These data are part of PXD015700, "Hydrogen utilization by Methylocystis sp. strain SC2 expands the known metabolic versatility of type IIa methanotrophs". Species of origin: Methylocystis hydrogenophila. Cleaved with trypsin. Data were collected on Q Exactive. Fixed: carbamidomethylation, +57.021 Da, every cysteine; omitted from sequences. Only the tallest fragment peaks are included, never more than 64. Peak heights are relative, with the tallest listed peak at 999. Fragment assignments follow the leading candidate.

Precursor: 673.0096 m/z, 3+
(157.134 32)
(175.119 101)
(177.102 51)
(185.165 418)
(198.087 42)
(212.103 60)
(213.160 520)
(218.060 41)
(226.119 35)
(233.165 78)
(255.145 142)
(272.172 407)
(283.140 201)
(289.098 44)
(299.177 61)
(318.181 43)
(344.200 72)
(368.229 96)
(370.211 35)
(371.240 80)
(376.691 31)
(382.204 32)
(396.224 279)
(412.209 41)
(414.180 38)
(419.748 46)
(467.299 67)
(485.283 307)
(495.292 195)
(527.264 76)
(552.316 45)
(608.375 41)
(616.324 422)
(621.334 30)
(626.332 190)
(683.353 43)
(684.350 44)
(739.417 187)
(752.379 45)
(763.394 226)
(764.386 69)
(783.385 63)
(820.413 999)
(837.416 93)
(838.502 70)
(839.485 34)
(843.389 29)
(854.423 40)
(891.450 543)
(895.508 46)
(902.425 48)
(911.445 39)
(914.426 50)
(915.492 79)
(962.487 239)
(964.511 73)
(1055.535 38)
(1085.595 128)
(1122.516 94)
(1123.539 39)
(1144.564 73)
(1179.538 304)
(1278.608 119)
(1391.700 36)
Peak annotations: 175.119 is y1+ +R; 272.172 is y2+ +P; 371.240 is y3+ +V; 485.283 is y4+ +N; 616.324 is y5+ +M; 763.394 is y6+ +F; 382.204 is y6++; 820.413 is y7+ +G; 891.450 is y8+ +A; 962.487 is y9+ +A; 1122.516 is y10+ +C; 1179.538 is y11+ +G; 1278.608 is y12+ +V; 1391.700 is y13+ +L; 837.416 is y17++; 213.160 is b2+ +LV; 344.200 is b3+ +M; 626.332 is b7+; 739.417 is b8+ +L; 895.508 is b10+ +VG; 1055.535 is b11+ +C; 255.145 is y2-NH3+; 185.165 is a2+; 212.103 is internal PGG; 218.060 is internal GC; 283.140 is internal PGGA; 289.098 is internal GCA; 396.224 is internal PGGAL; 495.292 is internal PGGALV
First choice: LVMPGGALVGCAAGFMNVPR
Estimated confidence: 0.99
Other possibilities: none found
PTMs: only the fixed ones
Chemical formula: C88H145N25O23S3
Calculated mass: 2016.0107 Da
Precursor error: -1.9 ppm
Intensity explained: 78%
Bonds covered: 15 of 19
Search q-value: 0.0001